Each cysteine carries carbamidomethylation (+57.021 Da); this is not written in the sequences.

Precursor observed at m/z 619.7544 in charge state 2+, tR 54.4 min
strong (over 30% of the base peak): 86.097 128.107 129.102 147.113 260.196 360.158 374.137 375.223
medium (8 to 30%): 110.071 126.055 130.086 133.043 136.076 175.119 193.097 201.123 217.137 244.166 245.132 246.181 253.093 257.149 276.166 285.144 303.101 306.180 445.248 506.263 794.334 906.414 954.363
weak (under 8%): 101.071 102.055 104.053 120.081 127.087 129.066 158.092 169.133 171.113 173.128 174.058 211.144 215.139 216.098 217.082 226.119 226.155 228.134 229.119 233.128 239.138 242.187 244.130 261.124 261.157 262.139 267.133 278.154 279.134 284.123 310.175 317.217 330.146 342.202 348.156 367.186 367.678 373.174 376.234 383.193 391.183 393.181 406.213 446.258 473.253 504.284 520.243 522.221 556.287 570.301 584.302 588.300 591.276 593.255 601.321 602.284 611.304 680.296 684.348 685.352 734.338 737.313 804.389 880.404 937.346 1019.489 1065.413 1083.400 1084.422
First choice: [+42.0106]-LECGGSAMEDK [99%]
Molecular formula: C48H79N13O21S2; Intensity explained: 40%; Bond coverage: 10 of 10; From protein: Retinaldehyde dehydrogenase 3 (ALDH1A3, P47895); Protein's organism: Homo sapiens; Measured neutral mass: 1237.494 Da; Order not shown by the fragments: none
Annotation:
86.097,imm L/I
102.055,imm E
104.053,imm M
128.107,a1
129.102,y1-18
130.086,y1-17
133.043,imm C(cam)
147.113,y1
216.098,internal GSA
244.130,y2-18
257.149,a2
262.139,y2
267.133,b2-18
285.144,b2
360.158,y7-18^2+
373.174,y3-18
391.183,y3
522.221,y4
593.255,y5
680.296,y6
737.313,y7
794.334,y8
937.346,y9-17
954.363,y9
1083.400,y10

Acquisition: Taxonomy: Homo sapiens. Conditions of this sample: strain: OVISE; material: cultured cells; genotype: ARID1A mutant with tet-inducible wild-type ARID1A; treatment: vehicle (DMSO); time: 96 h; medium: RPMI 1640 with 10% fetal calf serum. The enzyme used for digestion was trypsin. The experiment used HCD for fragmentation.